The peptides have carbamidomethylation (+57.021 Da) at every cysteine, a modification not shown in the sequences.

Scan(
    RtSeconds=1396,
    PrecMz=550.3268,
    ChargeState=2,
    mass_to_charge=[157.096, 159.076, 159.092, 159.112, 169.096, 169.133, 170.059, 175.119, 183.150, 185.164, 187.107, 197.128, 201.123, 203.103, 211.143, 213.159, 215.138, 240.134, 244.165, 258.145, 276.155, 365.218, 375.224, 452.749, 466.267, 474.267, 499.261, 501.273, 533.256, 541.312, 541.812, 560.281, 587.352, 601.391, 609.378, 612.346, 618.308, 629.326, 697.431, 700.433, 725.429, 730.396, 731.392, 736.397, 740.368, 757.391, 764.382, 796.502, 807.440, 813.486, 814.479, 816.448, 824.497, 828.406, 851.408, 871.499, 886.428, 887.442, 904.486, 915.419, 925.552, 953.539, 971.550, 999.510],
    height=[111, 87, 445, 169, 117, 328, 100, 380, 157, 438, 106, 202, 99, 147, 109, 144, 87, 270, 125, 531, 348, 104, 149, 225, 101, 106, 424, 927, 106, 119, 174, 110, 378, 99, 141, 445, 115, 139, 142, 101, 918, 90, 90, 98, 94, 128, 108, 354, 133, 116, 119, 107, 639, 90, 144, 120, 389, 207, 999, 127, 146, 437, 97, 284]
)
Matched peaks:
m/z 276.16: y2
m/z 375.22: y3
m/z 601.39: y5
m/z 499.26: b4
m/z 612.35: b5
m/z 725.43: b6
m/z 824.50: b7
m/z 953.54: b8
m/z 258.15: y2-H2O
m/z 697.43: a6
m/z 796.50: a7
m/z 541.81: p-NH3++
Shortlist:
* RLNDLLVEK - 99%
Modified residues: none
Mass error: -0.6 ppm
Share of listed intensity explained: 32%
Bonds covered: 5 of 8
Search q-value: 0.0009
Neutral mass: 1098.639 Da
Order not fixed by the main ion series: R1-D4

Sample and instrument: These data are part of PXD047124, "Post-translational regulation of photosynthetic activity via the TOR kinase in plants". Organism: Nicotiana benthamiana. Recorded for this sample: material: leaf; treatment: biotin labelling; time: 2 h; extract: streptavidin enrichment of biotinylated proteins. Proteolysis was carried out with trypsin. The spectra come from Q Exactive, and fragmentation was by HCD.